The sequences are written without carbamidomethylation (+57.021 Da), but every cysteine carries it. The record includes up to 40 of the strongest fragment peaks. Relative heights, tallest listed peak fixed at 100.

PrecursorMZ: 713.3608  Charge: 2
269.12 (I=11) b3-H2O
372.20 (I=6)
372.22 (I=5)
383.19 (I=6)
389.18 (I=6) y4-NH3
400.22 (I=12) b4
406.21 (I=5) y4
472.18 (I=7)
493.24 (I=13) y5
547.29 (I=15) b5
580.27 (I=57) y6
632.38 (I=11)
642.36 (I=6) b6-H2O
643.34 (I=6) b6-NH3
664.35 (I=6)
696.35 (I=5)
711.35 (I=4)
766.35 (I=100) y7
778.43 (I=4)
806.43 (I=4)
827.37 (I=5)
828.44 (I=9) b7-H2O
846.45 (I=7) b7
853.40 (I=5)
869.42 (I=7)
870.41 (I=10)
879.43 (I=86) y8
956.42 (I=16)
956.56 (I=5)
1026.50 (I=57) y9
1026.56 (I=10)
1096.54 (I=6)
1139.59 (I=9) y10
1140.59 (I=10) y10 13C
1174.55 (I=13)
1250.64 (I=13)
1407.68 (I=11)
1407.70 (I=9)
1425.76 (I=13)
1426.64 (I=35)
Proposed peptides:
  GTQLFLWSSSGSR, probability 99%
Calculated mass: 1424.7048 Da | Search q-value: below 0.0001 | Measured neutral mass: 1424.707 Da | Order not shown by the fragments: G1-Q3, S10-R13

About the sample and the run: The digesting enzyme was trypsin. Data acquired on timsTOF Pro.